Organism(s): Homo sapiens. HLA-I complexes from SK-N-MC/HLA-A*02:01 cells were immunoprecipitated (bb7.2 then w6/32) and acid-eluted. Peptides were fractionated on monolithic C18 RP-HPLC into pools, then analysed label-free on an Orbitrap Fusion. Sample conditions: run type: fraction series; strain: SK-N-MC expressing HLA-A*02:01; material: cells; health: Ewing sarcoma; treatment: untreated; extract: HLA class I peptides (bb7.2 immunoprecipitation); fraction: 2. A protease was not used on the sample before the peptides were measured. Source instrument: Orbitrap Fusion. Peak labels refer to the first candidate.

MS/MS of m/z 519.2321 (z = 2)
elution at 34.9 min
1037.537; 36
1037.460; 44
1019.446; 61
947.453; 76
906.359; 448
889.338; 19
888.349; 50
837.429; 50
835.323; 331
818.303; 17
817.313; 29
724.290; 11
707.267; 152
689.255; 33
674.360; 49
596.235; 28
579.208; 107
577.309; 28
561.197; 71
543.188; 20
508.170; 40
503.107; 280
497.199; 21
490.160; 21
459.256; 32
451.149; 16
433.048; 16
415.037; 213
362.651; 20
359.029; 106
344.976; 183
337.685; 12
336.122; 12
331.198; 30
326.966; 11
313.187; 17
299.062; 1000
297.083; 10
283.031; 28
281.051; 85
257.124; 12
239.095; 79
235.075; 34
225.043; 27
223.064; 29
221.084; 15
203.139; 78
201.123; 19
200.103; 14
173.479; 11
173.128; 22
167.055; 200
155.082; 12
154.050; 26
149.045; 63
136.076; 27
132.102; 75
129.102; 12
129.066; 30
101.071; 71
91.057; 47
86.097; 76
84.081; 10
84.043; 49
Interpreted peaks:
y1 +L 132.10
y2 +A 203.14
y3 +Q 331.20
y4 +Q 459.26
b2 +SM(+15.99) 235.08
b3 +T 336.12
b4 +D 451.15
b5 +G 508.17
b6 +A 579.21
b7 +Q 707.27
b8 +Q 835.32
b9 +A 906.36
y3-H2O 313.19
b5-H2O 490.16
b6-H2O 561.20
b7-H2O 689.26
b8-H2O 817.31
b8-NH3 818.30
b9-H2O 888.35
b9-NH3 889.34
precursor 1037.46
internal-GAQ 257.12
immonium L/I 86.10
immonium Q 101.07
Best match: SM(+15.99)TDGAQQAL
Reliability: very strong
PTMs: oxidation on M2; Calculated mass: 1036.4495 Da; Precursor mass error: +0.1 ppm; Explained intensity: 37%; Protein: Replication factor C subunit 2 (RFC2, P35250); Order taken from the database: S1-M2